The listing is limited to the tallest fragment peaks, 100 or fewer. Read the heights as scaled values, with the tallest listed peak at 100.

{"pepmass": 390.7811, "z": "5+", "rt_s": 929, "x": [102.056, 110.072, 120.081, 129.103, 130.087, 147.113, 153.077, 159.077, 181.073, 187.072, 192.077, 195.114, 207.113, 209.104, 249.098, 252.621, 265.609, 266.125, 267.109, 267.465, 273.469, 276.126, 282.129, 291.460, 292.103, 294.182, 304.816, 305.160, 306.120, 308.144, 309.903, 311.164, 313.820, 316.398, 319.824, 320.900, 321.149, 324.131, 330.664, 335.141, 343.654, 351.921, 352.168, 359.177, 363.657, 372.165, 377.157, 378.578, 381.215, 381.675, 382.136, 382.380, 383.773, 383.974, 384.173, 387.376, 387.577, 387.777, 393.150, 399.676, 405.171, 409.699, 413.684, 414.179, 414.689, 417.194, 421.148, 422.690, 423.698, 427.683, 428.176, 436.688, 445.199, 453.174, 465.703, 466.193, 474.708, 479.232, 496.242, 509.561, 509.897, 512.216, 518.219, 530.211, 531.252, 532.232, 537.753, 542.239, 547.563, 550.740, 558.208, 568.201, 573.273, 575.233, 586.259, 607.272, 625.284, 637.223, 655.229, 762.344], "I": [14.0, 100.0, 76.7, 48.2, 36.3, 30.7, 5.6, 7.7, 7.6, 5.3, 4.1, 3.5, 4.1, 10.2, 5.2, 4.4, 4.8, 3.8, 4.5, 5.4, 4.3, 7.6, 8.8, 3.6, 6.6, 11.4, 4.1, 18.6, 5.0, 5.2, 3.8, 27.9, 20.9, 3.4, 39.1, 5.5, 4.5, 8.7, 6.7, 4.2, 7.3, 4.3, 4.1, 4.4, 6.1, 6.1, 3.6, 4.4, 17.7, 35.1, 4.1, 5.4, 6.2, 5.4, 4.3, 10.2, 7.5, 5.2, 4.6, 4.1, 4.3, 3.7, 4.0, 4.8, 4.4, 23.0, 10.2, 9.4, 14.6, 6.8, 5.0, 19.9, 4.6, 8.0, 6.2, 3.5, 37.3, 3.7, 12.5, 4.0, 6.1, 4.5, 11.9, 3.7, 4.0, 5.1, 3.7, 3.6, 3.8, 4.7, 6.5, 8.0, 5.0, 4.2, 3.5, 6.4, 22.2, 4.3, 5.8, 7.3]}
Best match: (carb)-HQEHKGEIDAHEDSFK, leaning
Measured neutral mass: 1948.869 Da
Peaks accounted for: 110.072 (Imm-H), 120.081 (Imm-F), 129.103 (y1-H2O), 474.708 (y8 2+), 130.087 (y1-NH3), 381.675 (y6 2+), 147.113 (y1), 417.194 (y7 2+), 625.284 (y5), 436.688 (b7-NH3 2+), 381.215 (y3), 102.056 (Imm-E), 496.242 (y4), 294.182 (y2), 387.376 (p-NH3 5+), 421.148 (b3-NH3), 209.104 (internal-AH), 324.131 (internal-DAH), 453.174 (internal-DAHE), 159.077 (internal-GE-CO), 181.073 (b1), 387.577 (p-NH3 5+ iso1), 762.344 (y6), 343.654 (b5-NH3 2+), 292.103 (b2-NH3), 558.208 (b4-NH3), 607.272 (y5-H2O), 465.703 (y8-H2O 2+), 372.165 (b6-NH3 2+), 153.077 (a1), 187.072 (internal-GE), 387.777 (p-NH3 5+ iso2), 249.098 (internal-EH-H2O), 550.740 (b9-NH3 2+), 445.199 (b7 2+), 267.109 (internal-EH), 575.233 (b4), 352.168 (b5 2+), 382.136 (internal-HED), 531.252 (y9 2+), 466.193 (y8-NH3 2+), 586.259 (b10-NH3 2+)

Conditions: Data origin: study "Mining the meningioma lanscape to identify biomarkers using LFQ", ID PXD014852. The sample derives from Homo sapiens. Sample details: material: brain tumor tissue; clinical group: meningioma. The digesting enzyme was trypsin. Acquisition: HCD on Q Exactive.